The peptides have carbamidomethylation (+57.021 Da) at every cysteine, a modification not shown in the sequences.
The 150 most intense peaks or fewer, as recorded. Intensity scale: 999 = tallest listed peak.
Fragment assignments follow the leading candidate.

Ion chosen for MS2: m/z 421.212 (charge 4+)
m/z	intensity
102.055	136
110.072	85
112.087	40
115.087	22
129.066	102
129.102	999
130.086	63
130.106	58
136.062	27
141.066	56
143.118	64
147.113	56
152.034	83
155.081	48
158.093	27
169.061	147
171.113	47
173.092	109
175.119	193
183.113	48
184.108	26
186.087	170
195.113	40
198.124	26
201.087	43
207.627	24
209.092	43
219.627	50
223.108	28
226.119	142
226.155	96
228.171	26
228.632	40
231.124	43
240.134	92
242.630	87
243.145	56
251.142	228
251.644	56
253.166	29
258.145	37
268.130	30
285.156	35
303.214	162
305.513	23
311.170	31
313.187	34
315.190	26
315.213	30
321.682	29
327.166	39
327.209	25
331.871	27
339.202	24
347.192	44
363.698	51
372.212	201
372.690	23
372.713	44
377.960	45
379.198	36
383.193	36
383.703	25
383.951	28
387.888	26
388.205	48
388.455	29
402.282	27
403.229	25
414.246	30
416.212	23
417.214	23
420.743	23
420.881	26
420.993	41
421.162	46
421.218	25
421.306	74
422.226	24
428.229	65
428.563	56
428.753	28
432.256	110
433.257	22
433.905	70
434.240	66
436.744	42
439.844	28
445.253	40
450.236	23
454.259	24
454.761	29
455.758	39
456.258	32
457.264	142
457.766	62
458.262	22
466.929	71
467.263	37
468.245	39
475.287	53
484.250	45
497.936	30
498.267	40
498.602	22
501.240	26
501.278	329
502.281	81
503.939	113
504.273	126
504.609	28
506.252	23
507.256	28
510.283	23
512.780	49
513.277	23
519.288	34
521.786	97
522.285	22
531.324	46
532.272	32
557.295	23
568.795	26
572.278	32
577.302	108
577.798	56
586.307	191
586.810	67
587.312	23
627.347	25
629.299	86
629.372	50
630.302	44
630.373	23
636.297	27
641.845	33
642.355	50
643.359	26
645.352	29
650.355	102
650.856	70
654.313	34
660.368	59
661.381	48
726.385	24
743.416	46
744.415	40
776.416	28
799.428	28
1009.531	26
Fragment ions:
501.278 → y4-H3PO4
251.142 → y4-H3PO4²⁺
372.212 → y6-H3PO4²⁺
175.119 → y1
586.307 → y10-H3PO4²⁺
186.087 → b2
303.214 → y2
169.061 → b2-NH3
457.264 → y8-H3PO4²⁺
102.055 → imm. E
432.256 → y3
650.355 → y11-H3PO4²⁺
521.786 → y9-H3PO4²⁺
502.281 → y4-H3PO4 13C
650.856 → y11-H3PO4²⁺ 13C
586.810 → y10-H3PO4²⁺ 13C
457.766 → y8-H3PO4²⁺ 13C
251.644 → y4-H3PO4²⁺ 13C
629.372 → y5-H3PO4
743.416 → y6-H3PO4
372.713 → y6-H3PO4²⁺ 13C
112.087 → imm. R-NH3
744.415 → y6-H3PO4 13C
327.166 → b6-H2O²⁺
285.156 → b3
654.313 → b6-NH3
414.246 → y3-H2O
268.130 → b3-NH3
428.753 → y7-H3PO4²⁺
158.093 → a2
315.190 → y5-H3PO4²⁺
198.124 → b4-H2O²⁺
421.218 → p⁴⁺
207.627 → y3-H2O²⁺
630.373 → y5-H3PO4 13C
587.312 → y10-H3PO4²⁺ 13C2
506.252 → y8²⁺
522.285 → y9-H3PO4²⁺ 13C
458.262 → y8-H3PO4²⁺ 13C2
433.257 → y3 13C
Rank 1: GQVKEEGINKS[+79.9663]EKR (0.99)
Modified residues: phosphorylation on S11 | Calculated mass: 1680.8196 Da | Explained intensity: 36% | Protein: Poly [ADP-ribose] polymerase 1 (PARP1, P09874) | Organism: Homo sapiens

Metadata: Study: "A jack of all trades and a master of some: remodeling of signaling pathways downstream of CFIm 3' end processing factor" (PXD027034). This one is from Homo sapiens. The sample: material: cultured cells (cell line). MS used: Q Exactive HF.